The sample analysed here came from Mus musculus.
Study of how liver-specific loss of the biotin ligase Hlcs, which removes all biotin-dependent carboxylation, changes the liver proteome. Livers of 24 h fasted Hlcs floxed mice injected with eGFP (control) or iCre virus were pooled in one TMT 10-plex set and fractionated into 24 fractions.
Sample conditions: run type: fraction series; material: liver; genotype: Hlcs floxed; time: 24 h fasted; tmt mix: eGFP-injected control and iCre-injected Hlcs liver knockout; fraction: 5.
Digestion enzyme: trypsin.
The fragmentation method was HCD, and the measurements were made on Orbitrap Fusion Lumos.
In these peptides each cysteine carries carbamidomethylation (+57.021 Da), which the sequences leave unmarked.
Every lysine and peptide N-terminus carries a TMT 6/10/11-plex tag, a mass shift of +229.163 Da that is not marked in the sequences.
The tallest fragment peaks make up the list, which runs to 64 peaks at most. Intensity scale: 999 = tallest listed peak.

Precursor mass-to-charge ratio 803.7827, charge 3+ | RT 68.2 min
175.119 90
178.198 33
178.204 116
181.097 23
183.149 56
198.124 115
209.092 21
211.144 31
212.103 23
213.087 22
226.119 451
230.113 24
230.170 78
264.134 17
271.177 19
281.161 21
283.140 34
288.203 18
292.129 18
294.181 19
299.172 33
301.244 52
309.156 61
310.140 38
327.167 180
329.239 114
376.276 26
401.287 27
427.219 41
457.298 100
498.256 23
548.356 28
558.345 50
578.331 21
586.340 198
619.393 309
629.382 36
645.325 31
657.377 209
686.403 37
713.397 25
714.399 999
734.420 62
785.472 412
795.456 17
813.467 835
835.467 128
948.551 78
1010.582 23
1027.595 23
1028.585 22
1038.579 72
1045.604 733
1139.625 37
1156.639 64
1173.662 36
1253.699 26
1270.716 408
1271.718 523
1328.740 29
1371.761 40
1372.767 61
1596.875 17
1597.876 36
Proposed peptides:
1. VQEAGVPQTPQPLTDAFLLR (almost certain)
Elemental formula: C106[13C]4H178N27[15N]O32
Precursor mass error: -0.2 ppm
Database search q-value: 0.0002
Protein: Alpha-tocopherol transfer protein (Ttpa, Q8BWP5)
Organism: Mus musculus
Neutral mass: 2408.326 Da
Residues whose order the peaks leave open: P7-Q8
Peak annotations: 175.119: y1, 183.149: int PL-CO, 198.124: int PQ-CO, 211.144: int PL, 212.103: int QT-H2O, 226.119: int PQ, 230.113: int QT, 230.170: whole tag, 271.177: y2-NH3, 288.203: y2, 301.244: a1, 309.156: int PQT-H2O, 327.167: int PQT, 329.239: b1, 401.287: y3, 427.219: int PLTD, 457.298: b2, 498.256: int PLTDA, 548.356: y4, 558.345: a3, 578.331: y10-H2O²⁺, 586.340: b3, 619.393: y5, 629.382: a4, 645.325: int PLTDAF, 657.377: b4, 686.403: a5, 714.399: b5, 734.420: y6, 785.472: a6, 795.456: b6-H2O, 813.467: b6, 835.467: y7, 948.551: y8, 1010.582: a8, 1027.595: y9-H2O, 1028.585: y9-NH3, 1038.579: b8, 1045.604: y9, 1139.625: b9, 1156.639: y10-NH3, 1173.662: y10, 1253.699: y11-NH3, 1270.716: y11, 1271.718: y11 isotope, 1371.761: y12, 1372.767: y12 isotope, 1596.875: y14